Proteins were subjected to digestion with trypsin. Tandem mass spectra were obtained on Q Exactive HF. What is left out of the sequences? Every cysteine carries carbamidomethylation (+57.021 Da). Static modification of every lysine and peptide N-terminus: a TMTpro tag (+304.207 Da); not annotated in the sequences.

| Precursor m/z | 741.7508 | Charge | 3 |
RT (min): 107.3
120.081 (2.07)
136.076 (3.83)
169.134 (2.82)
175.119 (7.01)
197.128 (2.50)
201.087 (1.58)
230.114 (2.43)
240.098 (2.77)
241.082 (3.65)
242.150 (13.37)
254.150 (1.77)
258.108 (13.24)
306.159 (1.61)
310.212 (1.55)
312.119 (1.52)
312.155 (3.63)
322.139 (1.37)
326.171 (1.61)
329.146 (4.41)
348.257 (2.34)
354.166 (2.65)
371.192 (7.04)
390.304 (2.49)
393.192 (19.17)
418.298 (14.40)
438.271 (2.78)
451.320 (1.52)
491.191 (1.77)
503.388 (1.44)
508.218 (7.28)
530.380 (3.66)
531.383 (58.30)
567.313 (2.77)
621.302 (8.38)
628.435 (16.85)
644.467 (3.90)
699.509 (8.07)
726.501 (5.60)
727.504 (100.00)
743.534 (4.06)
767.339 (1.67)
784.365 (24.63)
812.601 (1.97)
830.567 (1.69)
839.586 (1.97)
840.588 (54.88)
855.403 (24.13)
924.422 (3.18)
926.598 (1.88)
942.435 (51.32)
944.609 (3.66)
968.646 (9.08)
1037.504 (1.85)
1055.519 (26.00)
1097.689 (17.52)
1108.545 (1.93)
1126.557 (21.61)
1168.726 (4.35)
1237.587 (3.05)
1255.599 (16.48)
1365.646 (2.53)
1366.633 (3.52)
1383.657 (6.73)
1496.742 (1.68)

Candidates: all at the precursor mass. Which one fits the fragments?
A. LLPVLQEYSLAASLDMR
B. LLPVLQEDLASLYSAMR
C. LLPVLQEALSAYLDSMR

C.

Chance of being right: 99%
Marked peaks: 136.076 immonium Y, 169.134 int PV-CO, 175.119 y1, 197.128 int PV, 201.087 int EA, 230.114 int QE-CO, 240.098 int QE-H2O, 242.150 int LQ, 258.108 int QE, 306.159 y2, 310.212 int LPV, 322.139 int SAY, 329.146 int QEA, 371.192 int LQE, 390.304 a1, 393.192 y3, 418.298 b1, 438.271 int PVLQ, 491.191 y4-NH3, 503.388 a2, 508.218 y4, 531.383 b2, 567.313 int PVLQE, 621.302 y5, 628.435 b3, 699.509 a4, 727.504 b4, 767.339 y6-NH3, 784.365 y6, 840.588 b5, 855.403 y7, 924.422 y8-H2O, 942.435 y8, 968.646 b6, 1037.504 y9-H2O, 1055.519 y9, 1097.689 b7, 1108.545 y10-H2O, 1126.557 y10, 1168.726 b8, 1237.587 y11-H2O, 1255.599 y11, 1365.646 y12-H2O, 1366.633 y12-NH3, 1383.657 y12, 1496.742 y13